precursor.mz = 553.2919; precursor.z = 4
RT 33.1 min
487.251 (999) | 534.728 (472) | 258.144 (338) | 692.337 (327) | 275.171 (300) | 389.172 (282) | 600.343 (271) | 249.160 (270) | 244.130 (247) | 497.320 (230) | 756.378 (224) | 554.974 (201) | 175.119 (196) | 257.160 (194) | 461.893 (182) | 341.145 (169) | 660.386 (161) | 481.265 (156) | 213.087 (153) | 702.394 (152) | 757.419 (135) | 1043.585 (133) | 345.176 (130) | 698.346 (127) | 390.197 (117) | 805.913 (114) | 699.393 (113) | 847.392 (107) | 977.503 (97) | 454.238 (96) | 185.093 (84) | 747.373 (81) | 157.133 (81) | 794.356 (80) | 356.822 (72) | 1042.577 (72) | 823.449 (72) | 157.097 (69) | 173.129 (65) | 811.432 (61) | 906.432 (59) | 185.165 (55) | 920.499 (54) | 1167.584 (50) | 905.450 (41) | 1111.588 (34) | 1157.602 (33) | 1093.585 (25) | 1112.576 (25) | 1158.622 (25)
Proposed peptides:
#1 DKTPLHQKYPSSEVLPDQK, probability 0.90
Formula: C98H156N26O32
Monoisotopic mass: 2209.1379 Da
Cleavages seen: 8 of 18
Protein match: Myb-related protein B (Mybl2, P48972)
Position in protein: 495-513
Organism: Mus musculus
Precursor neutral mass: 2209.138 Da
Marked peaks:
487.25  y4
258.14  y2-NH3
275.17  y2
244.13  b2
756.38  b13++
257.16  y2-H2O
341.15  internal-PDQ
345.18  b3
390.20  y3
805.91  b14++
747.37  b13-H2O++
1111.59  b9
1093.59  b9-H2O

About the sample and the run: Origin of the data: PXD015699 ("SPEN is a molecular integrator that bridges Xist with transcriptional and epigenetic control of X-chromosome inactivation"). The biological source of the sample is Mus musculus. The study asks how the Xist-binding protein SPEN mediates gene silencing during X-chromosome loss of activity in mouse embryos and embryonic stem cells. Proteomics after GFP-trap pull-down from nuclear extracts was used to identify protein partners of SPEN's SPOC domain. Sample details: material: nuclear extract; extract: GFP-trap immunoprecipitate. Proteins were digested with trypsin. Spectra were recorded on Q Exactive HF-X using HCD fragmentation.